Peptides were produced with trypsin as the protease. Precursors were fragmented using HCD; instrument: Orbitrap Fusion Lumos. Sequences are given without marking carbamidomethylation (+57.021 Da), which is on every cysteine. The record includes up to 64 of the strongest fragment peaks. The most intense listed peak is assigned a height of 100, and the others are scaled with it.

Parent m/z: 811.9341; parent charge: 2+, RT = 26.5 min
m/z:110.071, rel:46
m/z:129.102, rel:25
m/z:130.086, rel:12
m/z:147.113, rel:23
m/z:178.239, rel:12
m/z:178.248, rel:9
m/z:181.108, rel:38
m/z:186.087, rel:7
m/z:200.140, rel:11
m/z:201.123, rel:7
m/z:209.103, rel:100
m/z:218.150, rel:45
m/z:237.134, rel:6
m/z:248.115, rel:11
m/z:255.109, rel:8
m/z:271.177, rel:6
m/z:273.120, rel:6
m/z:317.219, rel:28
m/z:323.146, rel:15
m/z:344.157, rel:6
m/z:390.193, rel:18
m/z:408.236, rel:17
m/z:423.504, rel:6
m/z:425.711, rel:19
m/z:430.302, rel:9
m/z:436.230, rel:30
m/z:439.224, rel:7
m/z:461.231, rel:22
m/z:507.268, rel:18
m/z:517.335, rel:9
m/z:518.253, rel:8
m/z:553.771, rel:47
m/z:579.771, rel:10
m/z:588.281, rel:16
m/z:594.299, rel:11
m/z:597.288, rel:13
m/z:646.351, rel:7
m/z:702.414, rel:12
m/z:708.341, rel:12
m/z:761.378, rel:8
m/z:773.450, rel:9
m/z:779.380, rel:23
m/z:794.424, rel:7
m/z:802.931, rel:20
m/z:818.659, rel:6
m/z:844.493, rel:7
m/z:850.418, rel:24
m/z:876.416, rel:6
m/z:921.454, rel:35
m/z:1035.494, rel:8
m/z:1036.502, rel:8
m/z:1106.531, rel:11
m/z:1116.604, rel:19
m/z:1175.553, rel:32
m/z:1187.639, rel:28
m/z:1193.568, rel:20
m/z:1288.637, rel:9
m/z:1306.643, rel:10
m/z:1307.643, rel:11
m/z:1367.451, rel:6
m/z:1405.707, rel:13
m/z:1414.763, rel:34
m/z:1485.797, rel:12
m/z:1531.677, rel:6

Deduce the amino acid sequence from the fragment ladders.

The precursor, m/z 811.9341 with charge state 2+, has neutral mass 1621.854 Da.

y-ion ladder, read starting at the C-terminus, from H2O plus a proton (19.018):
y1 147.113: +128.095 = K
y2 218.150: +71.037 = A
y3 317.219: +99.069 = V
y4 430.302: +113.083 = L/I
y5 517.335: +87.033 = S
y7 702.414: +185.079 = a gap that may be A + N, or G + Q (this step gives no order)
y8 773.450: +71.036 = A
y9 844.493: +71.043 = A
y? 1116.604: +272.111 = an unresolved gap
y? 1187.639: +71.035 = A
y? 1414.763: +227.124 = a gap that may be A + R, or L/I + N, or Q + V (this step gives no order)
y? 1485.797: +71.034 = A
Interval from the last y ion to the full peptide (MH+): 137.06 = H

b series, read from the N-terminus, starting from a proton (1.007):
b2 209.103: +208.096 = a gap that may be A + H (this step gives no order)
b? 323.146: +114.043 = tentatively N, or G + G
b? 436.230: +113.084 = L/I
b? 507.268: +71.038 = A
b? 594.299: +87.031 = S
b? 708.341: +114.042 = N
b? 779.380: +71.039 = A
b? 850.418: +71.038 = A
b? 921.454: +71.036 = A
b? 1035.494: +114.040 = N
b? 1106.531: +71.037 = A
b? 1193.568: +87.037 = S
b? 1306.643: +113.075 = L/I
b? 1405.707: +99.064 = V
How far from the last b ion to MH+ minus water? 199.14 = a gap that may be A + K (this step gives no order)

Combined: HA[114.043 Da]LASNAAANASLVAK. These steps give only the mass of each gap. L = Leu or Ile.

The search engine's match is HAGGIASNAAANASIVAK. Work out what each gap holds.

The gap of 114.043 is GG, calculated 114.043.
The whole peptide comes to 1621.854 Da, against 1621.854 measured.

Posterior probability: 99%
What each peak is: 209.103 (b2), 553.771 (b13²⁺), 110.071 (imm H), 218.150 (y2), 181.108 (a2), 921.454 (b11), 1414.763 (y16), 1175.553 (b14-H2O), 436.230 (b5), 1187.639 (y13), 317.219 (y3), 129.102 (y1-H2O), 850.418 (b10), 779.380 (b9), 147.113 (y1), 461.231 (b11²⁺), 802.931 (prec-H2O²⁺), 1193.568 (b14), 425.711 (b10²⁺), 1116.604 (y12), 390.193 (b9²⁺), 507.268 (b6), 408.236 (a5), 588.281 (b14-H2O²⁺), 323.146 (b4), 1405.707 (b16), 597.288 (b14²⁺), 702.414 (y7), 708.341 (b8), 1485.797 (y17), 130.086 (y1-NH3), 200.140 (y2-H2O), 1106.531 (b13), 248.115 (b3-H2O), 594.299 (b7), 1307.643 (b15 iso1), 1306.643 (b15), 517.335 (y5), 1288.637 (b15-H2O), 430.302 (y4), 773.450 (y8), 1036.502 (b12 iso1), 1035.494 (b12), 255.109 (internal-ASN-H2O), 518.253 (b12²⁺), 844.493 (y9), 186.087 (internal-NA), 201.123 (y2-NH3), 344.157 (internal-ASNA), 273.120 (internal-ASN)